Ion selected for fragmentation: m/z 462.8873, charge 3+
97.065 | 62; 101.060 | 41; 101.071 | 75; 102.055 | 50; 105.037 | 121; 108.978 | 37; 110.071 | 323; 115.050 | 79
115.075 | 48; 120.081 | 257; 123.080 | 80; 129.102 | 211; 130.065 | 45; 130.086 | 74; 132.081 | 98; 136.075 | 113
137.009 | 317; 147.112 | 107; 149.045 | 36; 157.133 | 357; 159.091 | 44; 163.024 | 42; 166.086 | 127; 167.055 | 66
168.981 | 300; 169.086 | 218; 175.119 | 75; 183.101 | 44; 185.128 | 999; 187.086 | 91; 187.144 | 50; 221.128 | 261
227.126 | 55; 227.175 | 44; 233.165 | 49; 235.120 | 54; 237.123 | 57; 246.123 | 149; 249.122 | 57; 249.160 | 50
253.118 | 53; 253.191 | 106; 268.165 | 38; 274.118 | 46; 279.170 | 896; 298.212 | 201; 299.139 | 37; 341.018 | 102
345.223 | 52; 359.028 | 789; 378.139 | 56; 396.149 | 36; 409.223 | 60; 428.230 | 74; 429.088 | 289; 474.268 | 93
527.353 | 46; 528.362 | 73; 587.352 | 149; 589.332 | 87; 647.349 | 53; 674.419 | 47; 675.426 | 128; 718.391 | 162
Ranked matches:
1) SWEEHMIEIGR | strong
Calculated mass: 1385.6398 Da
Precursor error: +0.2 ppm
Share of listed intensity explained: 13%
Bond coverage: 7 of 10
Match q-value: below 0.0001
Taxon: Macaca mulatta
Order taken from the database: S1-W2, I9-G10
Fragment assignments: H immonium = 110.071, y6 = 718.391, y5 = 587.352, a2 = 246.123, y4 = 474.268, y1 = 175.119, y7++ = 428.230, y3 = 345.223, E immonium = 102.055, b2 = 274.118, W immonium = 159.091

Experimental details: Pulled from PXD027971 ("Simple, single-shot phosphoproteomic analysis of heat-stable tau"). Species listed for the study: Macaca mulatta and Rattus norvegicus. Sample details: material: dorsolateral prefrontal cortex; time: 15.5 years of age; age group: young; extract: heat-stable fraction, total lysate (unenriched). The protease used was trypsin. Acquisition was done on Q Exactive.